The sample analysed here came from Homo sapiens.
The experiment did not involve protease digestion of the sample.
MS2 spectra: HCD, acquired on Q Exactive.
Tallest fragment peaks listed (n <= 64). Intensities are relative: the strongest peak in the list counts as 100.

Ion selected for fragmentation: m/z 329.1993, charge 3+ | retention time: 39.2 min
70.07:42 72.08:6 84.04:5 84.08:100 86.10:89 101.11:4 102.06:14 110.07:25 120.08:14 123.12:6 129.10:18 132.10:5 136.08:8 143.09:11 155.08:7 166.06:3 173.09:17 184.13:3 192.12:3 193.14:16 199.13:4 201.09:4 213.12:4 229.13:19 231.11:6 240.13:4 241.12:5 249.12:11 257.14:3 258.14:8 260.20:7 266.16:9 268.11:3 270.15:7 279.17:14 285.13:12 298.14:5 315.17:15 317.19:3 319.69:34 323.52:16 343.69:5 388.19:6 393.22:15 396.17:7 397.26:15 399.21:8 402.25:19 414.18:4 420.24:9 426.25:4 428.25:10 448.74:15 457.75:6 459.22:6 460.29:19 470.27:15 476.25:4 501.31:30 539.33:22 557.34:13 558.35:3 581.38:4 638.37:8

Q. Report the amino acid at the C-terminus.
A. L/I, leucine or isoleucine.

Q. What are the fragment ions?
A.
y(1)	132.10
y(2)	260.20
y(3)	397.26
y(3)++	199.13
y(5)	581.38
b(2)	258.14
b(4)	476.25
y(7)-H2O++	420.24
b(2)-H2O	240.13
b(2)-NH3	241.12
b(3)-NH3	388.19
b(4)-NH3	459.22
a(1)	101.11
precursor-NH3+++	323.52
Imm-E-H2O	84.04
Imm-K-NH3	84.08
Imm-L/I	86.10
Imm-E	102.06
Imm-H	110.07
Imm-F	120.08

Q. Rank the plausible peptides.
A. KEFALHKL
Conf.: 0.99

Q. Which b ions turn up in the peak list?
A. b2 and b4.

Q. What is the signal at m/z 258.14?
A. At m/z 258.14 the ion is b(2), which denotes the first 2 residues (KE), charge 1+.

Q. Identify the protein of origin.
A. 26S proteasome non-ATPase regulatory subunit 1 (PSMD1, Q99460), residues 20 to 27.